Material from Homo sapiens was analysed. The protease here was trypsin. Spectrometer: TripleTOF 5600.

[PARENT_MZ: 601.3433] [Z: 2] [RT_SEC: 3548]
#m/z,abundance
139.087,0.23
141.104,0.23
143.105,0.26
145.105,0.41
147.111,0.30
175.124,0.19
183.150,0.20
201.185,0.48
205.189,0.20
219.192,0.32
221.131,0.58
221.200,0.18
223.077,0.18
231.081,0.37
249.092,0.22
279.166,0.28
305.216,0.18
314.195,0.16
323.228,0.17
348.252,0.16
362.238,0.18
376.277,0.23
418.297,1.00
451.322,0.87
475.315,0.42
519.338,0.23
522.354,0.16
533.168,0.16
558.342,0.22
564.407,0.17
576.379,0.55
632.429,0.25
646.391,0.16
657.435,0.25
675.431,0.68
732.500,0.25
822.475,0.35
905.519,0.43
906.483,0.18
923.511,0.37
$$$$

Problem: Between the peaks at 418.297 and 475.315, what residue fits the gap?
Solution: The separation is 57.018, consistent with glycine (G) at residue mass 57.021.

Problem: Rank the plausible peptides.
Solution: (+304.21)-IGTVM(+15.99)TFL (prob. 0.99)

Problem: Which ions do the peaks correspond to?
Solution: 279.166 [y2] | 418.297 [b1] | 475.315 [b2] | 675.431 [b4] | 822.475 [b5] | 923.511 [b6] | 558.342 [b3-H2O] | 657.435 [b4-H2O] | 905.519 [b6-H2O]

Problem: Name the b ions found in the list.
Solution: b1, b2, b4, b5 and b6.

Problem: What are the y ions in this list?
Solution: y2.